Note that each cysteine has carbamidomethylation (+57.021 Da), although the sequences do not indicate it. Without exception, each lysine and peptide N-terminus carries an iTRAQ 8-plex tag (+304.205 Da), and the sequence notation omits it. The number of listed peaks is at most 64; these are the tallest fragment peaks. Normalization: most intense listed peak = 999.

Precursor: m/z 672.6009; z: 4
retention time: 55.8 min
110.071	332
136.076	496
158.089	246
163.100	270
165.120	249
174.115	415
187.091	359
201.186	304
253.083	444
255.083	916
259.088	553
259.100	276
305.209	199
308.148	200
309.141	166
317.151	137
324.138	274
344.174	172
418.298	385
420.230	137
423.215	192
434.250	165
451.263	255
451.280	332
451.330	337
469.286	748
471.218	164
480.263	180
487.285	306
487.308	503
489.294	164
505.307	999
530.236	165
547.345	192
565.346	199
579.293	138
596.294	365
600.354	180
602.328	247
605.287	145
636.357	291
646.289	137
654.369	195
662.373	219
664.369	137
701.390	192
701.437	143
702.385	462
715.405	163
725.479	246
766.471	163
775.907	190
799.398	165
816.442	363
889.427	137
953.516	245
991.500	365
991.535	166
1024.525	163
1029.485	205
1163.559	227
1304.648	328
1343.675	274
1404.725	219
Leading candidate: IEDERDELVFIAHDVLQWR
Probability: 90%
Competing matches: nothing close
Mods: only the fixed ones
Theoretical neutral mass: 2686.4022 Da
Explained intensity: 16%
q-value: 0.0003
From protein: Uncharacterized protein (Ahy_A04g017196, A0A445DAB2)
Protein positions: 236-254
Stretches of unproven order: E4-E7, V9-F10, A12-H13, D14-R19
Peaks accounted for: 418.30 is b1+, 596.29 is b7++, 816.44 is y6+, 110.07 is immonium H, 1304.65 is b8+, 662.37 is b3+, 547.35 is b2+, 775.91 is b10++, 344.17 is y2-NH3+, 799.40 is y6-NH3+, 1024.53 is y8+

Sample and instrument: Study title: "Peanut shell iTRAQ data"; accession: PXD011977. The sample analysed here came from Arachis hypogaea. Experimental condition: run type: fraction series; material: shell; extract: high-pH reversed-phase peptide fraction; itraq channels: mixed treatment conditions. Digestion enzyme: trypsin. Which instrument? TripleTOF 5600.